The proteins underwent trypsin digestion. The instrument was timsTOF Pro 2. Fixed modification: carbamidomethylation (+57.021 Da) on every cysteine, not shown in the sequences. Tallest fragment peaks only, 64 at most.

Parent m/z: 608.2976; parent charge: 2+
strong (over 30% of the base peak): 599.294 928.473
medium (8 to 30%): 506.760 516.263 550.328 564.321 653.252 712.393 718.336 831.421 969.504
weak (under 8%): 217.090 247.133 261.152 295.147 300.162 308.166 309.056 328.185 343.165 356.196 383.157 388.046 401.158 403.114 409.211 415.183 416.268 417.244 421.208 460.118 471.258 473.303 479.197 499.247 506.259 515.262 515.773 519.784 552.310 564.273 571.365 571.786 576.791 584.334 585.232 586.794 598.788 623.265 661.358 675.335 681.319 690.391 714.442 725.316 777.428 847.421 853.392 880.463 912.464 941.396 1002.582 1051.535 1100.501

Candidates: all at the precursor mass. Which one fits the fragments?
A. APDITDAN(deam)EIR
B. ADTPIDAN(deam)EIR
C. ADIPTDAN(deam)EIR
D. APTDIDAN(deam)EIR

B, i.e. ADTPIDAN(deam)EIR.

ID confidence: 95%
Ions assigned:
mz,ion
417.244,y3
718.336,y6
831.421,y7
928.473,y8
515.262,y9(2+)
506.259,y9-18(2+)
599.294,precursor-18(2+)
415.183,int(IDAN(deam))